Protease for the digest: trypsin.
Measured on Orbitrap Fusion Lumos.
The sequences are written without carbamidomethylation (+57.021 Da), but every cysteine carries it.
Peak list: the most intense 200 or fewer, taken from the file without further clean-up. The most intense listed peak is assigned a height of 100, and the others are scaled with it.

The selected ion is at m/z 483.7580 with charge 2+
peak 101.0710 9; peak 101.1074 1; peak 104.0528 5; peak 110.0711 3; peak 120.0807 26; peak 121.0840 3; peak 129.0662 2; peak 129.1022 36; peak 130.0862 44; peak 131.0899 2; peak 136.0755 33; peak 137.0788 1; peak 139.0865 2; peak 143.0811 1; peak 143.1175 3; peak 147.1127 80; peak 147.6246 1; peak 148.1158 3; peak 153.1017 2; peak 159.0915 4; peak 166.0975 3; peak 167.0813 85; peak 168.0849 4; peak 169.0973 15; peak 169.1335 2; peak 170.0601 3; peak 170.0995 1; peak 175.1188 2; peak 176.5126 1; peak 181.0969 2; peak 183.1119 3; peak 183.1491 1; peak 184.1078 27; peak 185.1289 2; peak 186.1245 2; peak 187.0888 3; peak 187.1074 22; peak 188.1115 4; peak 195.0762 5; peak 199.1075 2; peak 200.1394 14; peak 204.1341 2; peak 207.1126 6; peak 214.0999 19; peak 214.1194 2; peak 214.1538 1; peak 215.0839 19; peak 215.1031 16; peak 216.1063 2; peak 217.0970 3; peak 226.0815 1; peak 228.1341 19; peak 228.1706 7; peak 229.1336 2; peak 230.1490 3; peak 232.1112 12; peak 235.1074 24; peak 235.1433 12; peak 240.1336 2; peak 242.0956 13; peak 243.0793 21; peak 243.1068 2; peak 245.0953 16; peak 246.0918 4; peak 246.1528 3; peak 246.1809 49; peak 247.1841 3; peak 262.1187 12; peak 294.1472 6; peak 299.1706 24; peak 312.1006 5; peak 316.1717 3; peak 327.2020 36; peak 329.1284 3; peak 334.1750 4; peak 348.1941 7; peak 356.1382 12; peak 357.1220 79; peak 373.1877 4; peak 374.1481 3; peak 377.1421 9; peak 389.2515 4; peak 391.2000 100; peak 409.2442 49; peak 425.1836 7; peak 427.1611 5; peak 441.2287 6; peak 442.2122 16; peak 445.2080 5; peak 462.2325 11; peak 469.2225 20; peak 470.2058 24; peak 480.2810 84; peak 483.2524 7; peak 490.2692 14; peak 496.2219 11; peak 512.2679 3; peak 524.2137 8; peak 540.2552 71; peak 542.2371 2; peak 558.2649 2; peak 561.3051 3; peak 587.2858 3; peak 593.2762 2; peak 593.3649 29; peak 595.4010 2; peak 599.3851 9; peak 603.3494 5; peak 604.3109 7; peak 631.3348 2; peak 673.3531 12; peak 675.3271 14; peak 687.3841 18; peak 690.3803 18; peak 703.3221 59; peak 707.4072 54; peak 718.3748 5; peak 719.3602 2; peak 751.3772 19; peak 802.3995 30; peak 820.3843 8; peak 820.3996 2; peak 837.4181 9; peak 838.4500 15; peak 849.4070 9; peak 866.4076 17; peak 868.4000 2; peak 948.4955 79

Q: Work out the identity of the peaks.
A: 147.1127 (y1), 246.1809 (y2), 409.2442 (y3), 480.2810 (y4), 593.3649 (y5), 707.4072 (y6), 838.4500 (y7), 374.1481 (b3), 558.2649 (b5), 820.3996 (b7), 129.1022 (y1-H2O), 130.0862 (y1-NH3), 228.1706 (y2-H2O), 690.3803 (y6-NH3), 242.0956 (b2-H2O), 243.0793 (b2-NH3), 356.1382 (b3-H2O), 357.1220 (b3-NH3), 469.2225 (b4-H2O), 470.2058 (b4-NH3), 540.2552 (b5-H2O), 703.3221 (b6-H2O), 101.0710 (a1), 232.1112 (a2), 185.1289 (internal-LA), 200.1394 (internal-NL-CO), 207.1126 (internal-AY-CO), 228.1341 (internal-NL), 235.1074 (internal-AY), 246.0918 (internal-MN), 299.1706 (internal-NLA), 334.1750 (internal-AYV), 348.1941 (internal-LAY), 462.2325 (internal-NLAY), 101.1074 (immonium K), 104.0528 (immonium M), 136.0755 (immonium Y), 131.0899 (y1-NH3 isotope), 137.0788 (immonium Y isotope), 148.1158 (y1 isotope), 247.1841 (y2 isotope)

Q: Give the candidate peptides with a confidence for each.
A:
1) QMNLAYVK (prob. 99%)

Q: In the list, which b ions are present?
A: b3, b5 and b7.

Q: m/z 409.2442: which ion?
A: What appears at m/z 409.2442 is y3, namely the last 3 residues (YVK), charge 1+.